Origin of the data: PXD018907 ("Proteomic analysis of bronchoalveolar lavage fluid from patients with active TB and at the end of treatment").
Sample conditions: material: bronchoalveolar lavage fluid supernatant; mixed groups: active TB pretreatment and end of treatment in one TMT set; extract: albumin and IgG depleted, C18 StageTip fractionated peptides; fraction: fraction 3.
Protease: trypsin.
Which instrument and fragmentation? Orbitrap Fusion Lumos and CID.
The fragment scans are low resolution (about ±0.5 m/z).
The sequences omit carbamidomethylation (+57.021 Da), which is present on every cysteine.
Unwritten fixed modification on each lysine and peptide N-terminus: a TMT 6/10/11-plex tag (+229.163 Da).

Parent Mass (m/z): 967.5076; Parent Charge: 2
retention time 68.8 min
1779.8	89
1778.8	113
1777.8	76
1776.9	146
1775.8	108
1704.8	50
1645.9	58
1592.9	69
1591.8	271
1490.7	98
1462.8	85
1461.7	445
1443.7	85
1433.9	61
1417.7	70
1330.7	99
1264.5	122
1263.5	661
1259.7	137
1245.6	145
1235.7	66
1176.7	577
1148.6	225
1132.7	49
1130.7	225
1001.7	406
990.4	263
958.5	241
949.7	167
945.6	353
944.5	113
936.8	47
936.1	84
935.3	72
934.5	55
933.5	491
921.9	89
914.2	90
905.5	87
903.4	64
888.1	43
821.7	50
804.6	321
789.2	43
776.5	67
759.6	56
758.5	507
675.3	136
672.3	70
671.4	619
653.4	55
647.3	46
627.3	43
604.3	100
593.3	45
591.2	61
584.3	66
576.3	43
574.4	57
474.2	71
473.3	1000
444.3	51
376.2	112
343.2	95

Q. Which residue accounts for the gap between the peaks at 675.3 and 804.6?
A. The gap amounts to 129.3; the matching residue is glutamate (E) at residue mass 129.0.

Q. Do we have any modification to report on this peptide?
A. No.

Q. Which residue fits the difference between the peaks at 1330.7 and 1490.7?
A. Peak-to-peak difference 160.0; matches cysteine (C) with carbamidomethylation, residue mass 160.0.

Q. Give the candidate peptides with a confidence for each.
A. ITCAEEGWSPTPK
Conf.: 0.99

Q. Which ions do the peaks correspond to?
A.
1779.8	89 ?
1778.8	113 ?
1777.8	76 ?
1776.9	146 ?
1775.8	108 ?
1704.8	50 ?
1645.9	58 ?
1592.9	69 y12 13C
1591.8	271 y12
1490.7	98 y11
1462.8	85 b11 13C
1461.7	445 b11
1443.7	85 b11-18
1433.9	61 ?
1417.7	70 ?
1330.7	99 y10
1264.5	122 b9 13C
1263.5	661 b9
1259.7	137 y9
1245.6	145 b9-18
1235.7	66 a9
1176.7	577 b8
1148.6	225 a8
1132.7	49 ?
1130.7	225 y8
1001.7	406 y7
990.4	263 b7
958.5	241 parent-18(2+)
949.7	167 ?
945.6	353 ?
944.5	113 y6
936.8	47 ?
936.1	84 ?
935.3	72 ?
934.5	55 b6 13C
933.5	491 b6
921.9	89 ?
914.2	90 ?
905.5	87 a6
903.4	64 ?
888.1	43 ?
821.7	50 ?
804.6	321 b5
789.2	43 ?
776.5	67 a5
759.6	56 y5 13C
758.5	507 y5
675.3	136 b4
672.3	70 y4 13C
671.4	619 y4
653.4	55 y4-18
647.3	46 a4
627.3	43 ?
604.3	100 b3
593.3	45 ?
591.2	61 ?
584.3	66 ?
576.3	43 a3
574.4	57 y3
474.2	71 y2 13C
473.3	1000 y2
444.3	51 b2
376.2	112 y1
343.2	95 b1

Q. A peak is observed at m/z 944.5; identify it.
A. m/z 944.5 = y6; the last 6 residues (WSPTPK), charge 1+.

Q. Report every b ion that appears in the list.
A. b1, b2, b3, b4, b5, b6, b7, b8, b9 and b11.